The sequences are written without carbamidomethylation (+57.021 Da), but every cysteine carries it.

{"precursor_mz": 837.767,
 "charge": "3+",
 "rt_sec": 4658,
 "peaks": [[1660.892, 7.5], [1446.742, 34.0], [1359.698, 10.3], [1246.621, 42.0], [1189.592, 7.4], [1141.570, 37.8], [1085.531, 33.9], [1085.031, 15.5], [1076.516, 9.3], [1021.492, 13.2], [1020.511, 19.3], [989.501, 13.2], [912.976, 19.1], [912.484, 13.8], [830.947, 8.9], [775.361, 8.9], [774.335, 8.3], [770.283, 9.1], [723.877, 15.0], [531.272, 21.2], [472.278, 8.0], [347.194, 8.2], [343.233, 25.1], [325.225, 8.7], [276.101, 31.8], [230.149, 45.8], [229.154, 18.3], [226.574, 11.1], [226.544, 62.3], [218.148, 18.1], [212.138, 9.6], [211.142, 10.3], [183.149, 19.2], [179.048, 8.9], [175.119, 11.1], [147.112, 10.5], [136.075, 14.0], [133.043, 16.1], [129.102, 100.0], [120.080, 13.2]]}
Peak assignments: 147.112 [y1], 218.148 [y2], 347.194 [y3], 989.501 [y8], 1189.592 [y10], 1246.621 [y11], 1359.698 [y12], 1446.742 [y13], 723.877 [y13^2], 1660.892 [y15], 830.947 [y15^2], 912.484 [y16^2], 1020.511 [y18^2], 1085.031 [y19^2], 1141.570 [y20^2], 230.149 [b2], 343.233 [b3], 472.278 [b4], 129.102 [y1-18], 1085.531 [y9-17], 1076.516 [y19-17^2], 212.138 [b2-18], 325.225 [b3-18], 136.075 [Y immonium]
Top hit: TKIETDYTISIGSIEERVEEAK (confidence 99%)
Modified residues: none; Chemical formula: C108H179N27O41; Monoisotopic mass: 2510.2752 Da; Protein match: Dipeptide epimerase (CBS1_07575, A0ABX5QT33); Position in protein: 127-148; Species: Fervidobacterium changbaicum; Neutral mass: 2510.279 Da

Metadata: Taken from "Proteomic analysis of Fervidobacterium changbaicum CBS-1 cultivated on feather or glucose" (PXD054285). The sample was obtained from Fervidobacterium changbaicum. Conditions of this sample: strain: CBS-1; genome: CP026721. Peptides were generated by digestion with trypsin. MS instrument: Orbitrap Exploris 480.